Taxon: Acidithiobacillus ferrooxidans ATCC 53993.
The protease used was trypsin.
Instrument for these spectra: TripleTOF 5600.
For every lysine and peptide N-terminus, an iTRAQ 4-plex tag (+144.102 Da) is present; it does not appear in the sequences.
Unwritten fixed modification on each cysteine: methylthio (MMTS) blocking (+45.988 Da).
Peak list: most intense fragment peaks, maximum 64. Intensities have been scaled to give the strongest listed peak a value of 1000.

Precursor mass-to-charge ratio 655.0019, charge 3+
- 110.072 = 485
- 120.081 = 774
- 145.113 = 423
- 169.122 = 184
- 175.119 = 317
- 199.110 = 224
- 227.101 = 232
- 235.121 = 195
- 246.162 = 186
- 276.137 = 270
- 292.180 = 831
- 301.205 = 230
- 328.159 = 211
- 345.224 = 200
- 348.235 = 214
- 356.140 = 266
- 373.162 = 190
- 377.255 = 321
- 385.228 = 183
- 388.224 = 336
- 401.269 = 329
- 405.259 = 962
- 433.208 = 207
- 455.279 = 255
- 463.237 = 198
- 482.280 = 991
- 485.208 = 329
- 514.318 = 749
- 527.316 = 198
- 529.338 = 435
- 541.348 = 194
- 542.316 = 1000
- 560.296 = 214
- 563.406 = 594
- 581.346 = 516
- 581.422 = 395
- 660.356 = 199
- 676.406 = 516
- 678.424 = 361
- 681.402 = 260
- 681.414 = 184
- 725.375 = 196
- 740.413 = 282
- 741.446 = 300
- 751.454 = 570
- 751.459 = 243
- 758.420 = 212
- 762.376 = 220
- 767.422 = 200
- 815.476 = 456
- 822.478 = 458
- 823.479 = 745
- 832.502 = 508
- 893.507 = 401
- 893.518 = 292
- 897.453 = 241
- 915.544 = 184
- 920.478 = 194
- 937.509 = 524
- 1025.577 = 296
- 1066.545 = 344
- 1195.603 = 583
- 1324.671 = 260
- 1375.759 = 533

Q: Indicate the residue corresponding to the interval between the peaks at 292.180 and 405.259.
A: For a gap of 113.079, the match is leucine or isoleucine (L/I), with residue mass 113.084.

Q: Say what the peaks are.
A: 110.07 imm(H), 120.08 imm(F), 175.12 y1, 292.18 b1, 405.26 b2, 514.32 a3, 529.34 y4, 542.32 b3, 676.41 y5, 823.48 y6, 897.45 b6, 920.48 y7-17, 937.51 y7, 1066.55 y8, 1195.60 y9, 1324.67 y10

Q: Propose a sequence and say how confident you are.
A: FIHPEEENFFQILR (very high, 99%)

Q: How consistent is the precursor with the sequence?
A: -14.4 ppm, based on a calculated m/z of 655.0113.

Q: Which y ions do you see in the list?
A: y1, y4, y5, y6, y7, y8, y9 and y10.

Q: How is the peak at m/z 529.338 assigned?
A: m/z 529.338 is assigned as y4, that is, the last 4 residues (QILR), charge 1+.